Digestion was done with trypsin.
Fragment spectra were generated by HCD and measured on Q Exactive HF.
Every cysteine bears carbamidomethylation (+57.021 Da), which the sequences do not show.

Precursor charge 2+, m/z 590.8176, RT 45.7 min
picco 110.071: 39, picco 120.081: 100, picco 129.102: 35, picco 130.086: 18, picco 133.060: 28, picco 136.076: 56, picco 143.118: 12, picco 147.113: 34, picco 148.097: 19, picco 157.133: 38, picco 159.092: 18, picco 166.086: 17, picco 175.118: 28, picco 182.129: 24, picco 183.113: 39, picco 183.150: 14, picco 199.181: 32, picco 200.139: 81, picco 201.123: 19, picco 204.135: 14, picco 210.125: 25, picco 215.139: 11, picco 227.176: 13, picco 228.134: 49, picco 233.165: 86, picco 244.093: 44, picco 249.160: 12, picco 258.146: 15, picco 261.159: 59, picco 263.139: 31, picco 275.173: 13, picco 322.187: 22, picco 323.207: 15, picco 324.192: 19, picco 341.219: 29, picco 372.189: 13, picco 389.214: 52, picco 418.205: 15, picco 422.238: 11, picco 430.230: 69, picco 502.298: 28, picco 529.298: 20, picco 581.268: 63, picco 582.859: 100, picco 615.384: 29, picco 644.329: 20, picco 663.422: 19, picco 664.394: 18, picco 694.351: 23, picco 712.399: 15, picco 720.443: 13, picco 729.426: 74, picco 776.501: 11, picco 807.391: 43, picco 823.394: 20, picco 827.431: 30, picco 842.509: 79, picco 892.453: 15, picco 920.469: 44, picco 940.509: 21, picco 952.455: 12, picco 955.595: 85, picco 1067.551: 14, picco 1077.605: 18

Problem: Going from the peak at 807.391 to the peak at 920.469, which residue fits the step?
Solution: The gap is 113.078, which matches leucine or isoleucine (L/I), residue mass 113.084.

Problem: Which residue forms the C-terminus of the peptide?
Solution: Lysine, K.

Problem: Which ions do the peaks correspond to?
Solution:
* 147.113 = y1
* 204.135 = y2
* 430.230 = y4
* 529.298 = y5
* 644.329 = y6
* 807.391 = y7
* 920.469 = y8
* 1067.551 = y9
* 261.159 = b2
* 129.102 = y1-H2O
* 130.086 = y1-NH3
* 233.165 = a2
* 120.081 = imm(F)
* 136.076 = imm(Y)

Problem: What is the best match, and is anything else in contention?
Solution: LFLYDVPEGK (prob. 99%)
Probable co-eluting peptide: AIIAHLTVEEIYQDR, 3+, precursor 590.98. Ions: y1 175.118, y3 418.205, y4 581.268, y5 694.351, b7 720.443, y6 823.394